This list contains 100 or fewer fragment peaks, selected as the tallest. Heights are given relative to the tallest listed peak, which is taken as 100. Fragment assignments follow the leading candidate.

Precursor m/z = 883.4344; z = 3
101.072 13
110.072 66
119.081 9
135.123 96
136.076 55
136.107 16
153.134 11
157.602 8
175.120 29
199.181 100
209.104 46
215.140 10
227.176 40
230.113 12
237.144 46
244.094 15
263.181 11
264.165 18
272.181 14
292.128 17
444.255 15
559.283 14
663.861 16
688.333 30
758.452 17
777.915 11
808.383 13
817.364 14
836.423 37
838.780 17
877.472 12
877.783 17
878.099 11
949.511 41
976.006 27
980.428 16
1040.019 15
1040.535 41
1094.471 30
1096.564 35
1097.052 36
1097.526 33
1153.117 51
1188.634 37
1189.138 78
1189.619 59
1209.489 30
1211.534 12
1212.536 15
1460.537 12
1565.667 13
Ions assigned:
Q immonium: 101.07
H immonium: 110.07
y1-H2O: 135.12
Y immonium: 136.08
y1-NH3: 136.11
y1: 153.13
a2: 199.18
b2: 227.18
y2-H2O: 263.18
y2-NH3: 264.17
y3: 444.26
y4: 559.28
b11++: 663.86
y5: 688.33
b13++: 777.92
y6: 817.36
b7: 836.42
b8: 949.51
y7: 980.43
y8: 1094.47
y9: 1209.49
y12: 1565.67
Best candidate: LLTQHENIK(+6.02)NEIDNYEEDYQK(+6.02)
Reliability: almost certain
PTMs: a heavy SILAC label on K9 and a heavy SILAC label on K21; Elemental formula: C102[13C]12H174N30O42; Monoisotopic mass: 2647.2804 Da; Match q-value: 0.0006; Protein match: Spectrin beta chain, non-erythrocytic 1 (Sptbn1, Q62261); Position in protein: 1100-1120; Organism: Mus musculus; Residues whose order the peaks leave open: T3-N7, N10-E11, Y19-Q20

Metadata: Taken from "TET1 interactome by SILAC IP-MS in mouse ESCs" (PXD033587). The sample originates from Mus musculus. FLAG immunoprecipitation, SDS elution, SDS-PAGE with 5-7 gel slices per lane, trypsin digestion; nano reverse-phase C18 LC, LTQ-Orbitrap Velos with CID; SILAC light versus heavy (Lys6 or Lys8/Arg10) label swap. The sample was digested using trypsin. Instrument and fragmentation method: LTQ Orbitrap Velos, HCD.